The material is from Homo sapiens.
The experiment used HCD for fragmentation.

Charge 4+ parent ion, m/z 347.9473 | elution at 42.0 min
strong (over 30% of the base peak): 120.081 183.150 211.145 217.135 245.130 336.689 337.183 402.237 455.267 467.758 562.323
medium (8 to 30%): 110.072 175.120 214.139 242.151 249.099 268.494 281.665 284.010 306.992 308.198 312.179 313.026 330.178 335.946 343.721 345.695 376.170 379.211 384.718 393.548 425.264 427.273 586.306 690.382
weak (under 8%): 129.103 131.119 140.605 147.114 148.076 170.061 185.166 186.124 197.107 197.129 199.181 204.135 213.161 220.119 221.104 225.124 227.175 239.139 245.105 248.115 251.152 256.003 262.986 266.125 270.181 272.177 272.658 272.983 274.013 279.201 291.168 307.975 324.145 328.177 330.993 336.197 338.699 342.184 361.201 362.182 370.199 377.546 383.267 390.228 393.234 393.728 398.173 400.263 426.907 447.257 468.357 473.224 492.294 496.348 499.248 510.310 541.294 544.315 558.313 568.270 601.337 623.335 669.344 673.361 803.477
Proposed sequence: PIPFMIQHLHR (prob. 99%)
Modified residues: none | Monoisotopic mass: 1387.7547 Da | Matched intensity: 71% | From protein: Adenylate kinase 8 (AK8, Q96MA6) | Position in protein: 42-52 | Taxon: Homo sapiens | Order not shown by the fragments: P1-I2
Marked peaks:
110.072 imm H
120.081 imm F
175.120 y1
183.150 a2
211.145 b2
217.135 internal PF-CO
242.151 internal IQ
245.130 internal PF
251.152 internal HL
266.125 internal QH
268.494 y6+++
281.665 y4++
308.198 b3
312.179 y2
337.183 y5-NH3++
345.695 y5++
361.201 y8+++
376.170 internal PFM
379.211 internal IQH
393.548 y9+++
402.237 y6++
425.264 y3
427.273 a4
455.267 b4
467.758 y7++
492.294 internal IQHL
541.294 y8++
544.315 y4-H2O
558.313 a5
562.323 y4
586.306 b5
673.361 y5-NH3
690.382 y5